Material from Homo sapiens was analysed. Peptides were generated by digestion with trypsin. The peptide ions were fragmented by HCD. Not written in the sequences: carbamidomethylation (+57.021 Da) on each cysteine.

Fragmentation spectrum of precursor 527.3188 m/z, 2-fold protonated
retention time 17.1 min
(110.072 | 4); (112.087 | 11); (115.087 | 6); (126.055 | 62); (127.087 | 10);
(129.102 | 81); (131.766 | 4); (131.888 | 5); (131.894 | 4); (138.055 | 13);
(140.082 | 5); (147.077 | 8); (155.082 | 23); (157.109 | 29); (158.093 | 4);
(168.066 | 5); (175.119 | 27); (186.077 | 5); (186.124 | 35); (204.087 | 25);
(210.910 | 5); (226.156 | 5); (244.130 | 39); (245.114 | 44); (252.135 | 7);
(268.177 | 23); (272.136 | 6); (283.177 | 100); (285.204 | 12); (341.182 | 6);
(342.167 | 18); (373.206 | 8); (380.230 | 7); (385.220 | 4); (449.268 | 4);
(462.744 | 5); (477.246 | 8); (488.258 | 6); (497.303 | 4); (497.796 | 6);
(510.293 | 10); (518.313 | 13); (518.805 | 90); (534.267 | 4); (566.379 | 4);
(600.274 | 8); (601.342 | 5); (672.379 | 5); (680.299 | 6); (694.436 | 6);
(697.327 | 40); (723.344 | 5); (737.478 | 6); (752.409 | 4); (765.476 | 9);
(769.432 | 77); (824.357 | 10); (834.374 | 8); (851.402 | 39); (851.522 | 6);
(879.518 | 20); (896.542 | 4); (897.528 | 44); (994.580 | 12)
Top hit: RKPALGAANR
Certainty: almost certain, 99%
Not ruled out: n/a
Mods: none | Calculated monoisotopic mass: 1052.6203 Da | Precursor mass error: +2.6 ppm | Explained intensity: 37% | Bond coverage: 8 of 9 | Organism: Homo sapiens | Residues the ladder does not order: G6-A7
Assigned peaks: {"175.119": "y1+ +R", "488.258": "y5+", "601.342": "y6+ +L", "672.379": "y7+ +A", "769.432": "y8+ +P", "385.220": "y8++", "897.528": "y9+ +K", "449.268": "y9++", "285.204": "b2+ +RK", "566.379": "b5+ +PAL", "694.436": "b7+ +GA", "765.476": "b8+ +A", "879.518": "b9+ +N", "157.109": "y1-H2O+", "158.093": "y1-NH3+", "272.136": "y2-NH3+", "752.409": "y8-NH3+", "268.177": "b2-NH3+", "737.478": "a8+", "851.522": "a9+", "518.313": "precursor-H2O++", "518.805": "precursor-NH3++", "112.087": "imm R-NH3"}